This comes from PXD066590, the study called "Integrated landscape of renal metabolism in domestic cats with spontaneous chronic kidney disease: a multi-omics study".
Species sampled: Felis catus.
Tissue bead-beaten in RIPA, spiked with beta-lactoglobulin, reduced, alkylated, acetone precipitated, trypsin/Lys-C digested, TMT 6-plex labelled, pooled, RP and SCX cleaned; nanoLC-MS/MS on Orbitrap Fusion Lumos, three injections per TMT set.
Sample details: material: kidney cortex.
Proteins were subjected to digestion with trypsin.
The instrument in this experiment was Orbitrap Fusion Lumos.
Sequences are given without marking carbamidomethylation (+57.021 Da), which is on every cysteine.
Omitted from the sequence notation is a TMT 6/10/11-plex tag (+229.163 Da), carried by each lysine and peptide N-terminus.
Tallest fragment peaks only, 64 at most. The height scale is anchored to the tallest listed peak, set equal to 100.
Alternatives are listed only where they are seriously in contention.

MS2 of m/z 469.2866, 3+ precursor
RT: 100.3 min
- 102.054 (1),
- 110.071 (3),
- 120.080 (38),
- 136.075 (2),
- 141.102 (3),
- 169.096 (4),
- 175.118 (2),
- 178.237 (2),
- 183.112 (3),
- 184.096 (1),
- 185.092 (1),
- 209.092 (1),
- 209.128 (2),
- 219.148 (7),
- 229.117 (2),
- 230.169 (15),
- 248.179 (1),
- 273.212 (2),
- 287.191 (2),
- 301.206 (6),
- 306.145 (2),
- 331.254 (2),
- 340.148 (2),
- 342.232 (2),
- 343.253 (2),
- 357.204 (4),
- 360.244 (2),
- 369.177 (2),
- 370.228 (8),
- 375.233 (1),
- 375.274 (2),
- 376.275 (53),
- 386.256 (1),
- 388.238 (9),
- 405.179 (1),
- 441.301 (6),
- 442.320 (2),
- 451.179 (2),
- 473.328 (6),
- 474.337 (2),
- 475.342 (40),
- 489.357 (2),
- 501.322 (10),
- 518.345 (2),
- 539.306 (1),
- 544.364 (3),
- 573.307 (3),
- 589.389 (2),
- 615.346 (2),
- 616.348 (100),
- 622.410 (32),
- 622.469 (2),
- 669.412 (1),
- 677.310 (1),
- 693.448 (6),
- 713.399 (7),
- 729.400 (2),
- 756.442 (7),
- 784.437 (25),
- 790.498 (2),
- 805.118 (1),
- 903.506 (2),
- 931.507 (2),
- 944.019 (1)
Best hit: ASLDPAFVK
ID confidence: 99%
PTMs: only the fixed ones | Calculated mass: 1404.8382 Da | Precursor mass error: -0.2 ppm | Bond coverage: 8 of 8 | Precursor neutral mass: 1404.838 Da
Peak labels:
ion	m/z
b(4)+	616.35
y(1)+	376.28
y(2)+	475.34
immonium F	120.08
y(3)+	622.41
b(6)+	784.44
tag ion	230.17
b(3)+	501.32
b(2)+	388.24
b(2)-H2O+	370.23
a(6)+	756.44
b(5)+	713.40
a(3)+	473.33
b(1)+	301.21
y(4)+	693.45
PA internal	169.10
PA-CO internal	141.10
a(1)+	273.21
a(7)+	903.51
y(5)+	790.50
b(7)+	931.51
LD internal	229.12
a(2)+	360.24